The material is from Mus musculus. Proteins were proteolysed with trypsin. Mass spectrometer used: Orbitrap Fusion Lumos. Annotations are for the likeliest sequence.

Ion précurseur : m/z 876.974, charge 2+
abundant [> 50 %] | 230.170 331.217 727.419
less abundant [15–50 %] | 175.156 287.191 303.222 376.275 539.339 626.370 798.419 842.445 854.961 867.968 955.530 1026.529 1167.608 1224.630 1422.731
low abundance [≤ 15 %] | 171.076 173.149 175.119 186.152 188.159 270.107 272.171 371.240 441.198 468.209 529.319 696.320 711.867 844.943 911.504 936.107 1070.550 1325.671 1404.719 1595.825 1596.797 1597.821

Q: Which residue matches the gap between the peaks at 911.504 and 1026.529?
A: Subtraction gives 115.025, which matches the residue mass of aspartate (D) (115.027).

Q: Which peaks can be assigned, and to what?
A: 376.275 -> y1+ +K[TMT6plex], 539.339 -> y2+ +Y, 626.370 -> y3+ +S, 727.419 -> y4+ +T, 842.445 -> y5+ +D, 955.530 -> y6+ +L, 1070.550 -> y7+ +D, 1167.608 -> y8+ +P, 1224.630 -> y9+ +G, 1325.671 -> y10+ +T, 1422.731 -> y11+ +P, 711.867 -> y11++, 331.217 -> b1+ +[TMT6plex]-T, 529.319 -> b3+ +PT, 798.419 -> b6+ +GPD, 911.504 -> b7+ +L, 1026.529 -> b8+ +D, 1404.719 -> y11-H2O+, 303.222 -> a1+, 867.968 -> precursor-H2O++, 270.107 -> int GPD, 441.198 -> int PDLD, 468.209 -> int PTGPD, 230.170 -> intact tag

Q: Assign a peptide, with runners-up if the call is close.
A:
  [TMT6plex]-TPTGPDLDTSYK[TMT6plex] (99%)